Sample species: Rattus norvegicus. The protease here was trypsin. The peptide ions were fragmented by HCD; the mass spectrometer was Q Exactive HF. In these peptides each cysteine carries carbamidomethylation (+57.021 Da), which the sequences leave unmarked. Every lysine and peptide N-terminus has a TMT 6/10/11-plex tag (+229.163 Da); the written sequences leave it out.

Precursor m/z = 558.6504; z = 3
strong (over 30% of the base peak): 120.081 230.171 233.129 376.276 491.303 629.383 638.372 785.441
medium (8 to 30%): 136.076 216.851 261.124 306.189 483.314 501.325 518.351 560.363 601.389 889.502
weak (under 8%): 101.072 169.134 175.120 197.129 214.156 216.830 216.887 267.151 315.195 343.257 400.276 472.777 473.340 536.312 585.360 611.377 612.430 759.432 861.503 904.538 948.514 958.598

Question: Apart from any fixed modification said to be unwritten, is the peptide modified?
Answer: None.

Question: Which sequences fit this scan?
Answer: {"LGTQPYFFDK": "99%"}

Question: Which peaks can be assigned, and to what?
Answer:
376.276,y1
491.303,y2
638.372,y3
785.441,y4
948.514,y5
343.257,b1
400.276,b2
501.325,b3
629.383,b4
889.502,b6
483.314,b3-H2O
611.377,b4-H2O
601.389,a4
861.503,a6
233.129,internal PY-CO
261.124,internal PY
101.072,immonium Q
120.081,immonium F
136.076,immonium Y
230.171,cleaved tag